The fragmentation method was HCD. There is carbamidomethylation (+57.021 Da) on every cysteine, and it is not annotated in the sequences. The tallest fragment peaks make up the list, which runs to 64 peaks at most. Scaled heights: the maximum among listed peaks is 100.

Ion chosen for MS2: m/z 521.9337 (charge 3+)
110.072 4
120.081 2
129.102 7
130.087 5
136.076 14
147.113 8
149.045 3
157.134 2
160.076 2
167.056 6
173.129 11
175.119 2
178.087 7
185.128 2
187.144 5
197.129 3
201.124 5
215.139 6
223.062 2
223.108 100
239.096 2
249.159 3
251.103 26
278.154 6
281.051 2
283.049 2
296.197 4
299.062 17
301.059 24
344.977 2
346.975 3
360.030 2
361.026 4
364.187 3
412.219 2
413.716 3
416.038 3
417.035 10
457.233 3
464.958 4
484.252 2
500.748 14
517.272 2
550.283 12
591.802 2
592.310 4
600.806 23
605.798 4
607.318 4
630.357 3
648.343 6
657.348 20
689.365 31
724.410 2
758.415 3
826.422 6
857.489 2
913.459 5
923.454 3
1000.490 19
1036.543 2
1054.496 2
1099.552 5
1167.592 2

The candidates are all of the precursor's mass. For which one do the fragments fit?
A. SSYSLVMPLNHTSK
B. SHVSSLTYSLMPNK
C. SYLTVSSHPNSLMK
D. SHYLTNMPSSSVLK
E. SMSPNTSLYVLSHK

Option: C; peptide: SYLTVSSHPNSLMK. The b and y ion matches total 1 for A, 2 for B, 16 for C, 1 for D and 1 for E.

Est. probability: 99%
Explained peaks: [(147.113, "y1+"), (278.154, "y2+"), (592.310, "y5+"), (689.365, "y6+"), (826.422, "y7+"), (413.716, "y7++"), (913.459, "y8+"), (457.233, "y8++"), (1000.490, "y9+"), (500.748, "y9++"), (1099.552, "y10+"), (550.283, "y10++"), (600.806, "y11++"), (657.348, "y12++"), (251.103, "b2+"), (364.187, "b3+"), (129.102, "y1-H2O+"), (130.087, "y1-NH3+"), (591.802, "y11-H2O++"), (648.343, "y12-H2O++"), (223.108, "a2+"), (173.129, "internal TV-CO"), (187.144, "internal LT-CO"), (197.129, "internal LT-H2O"), (201.124, "internal TV"), (215.139, "internal LT"), (412.219, "internal PNSL"), (110.072, "imm H"), (136.076, "imm Y")]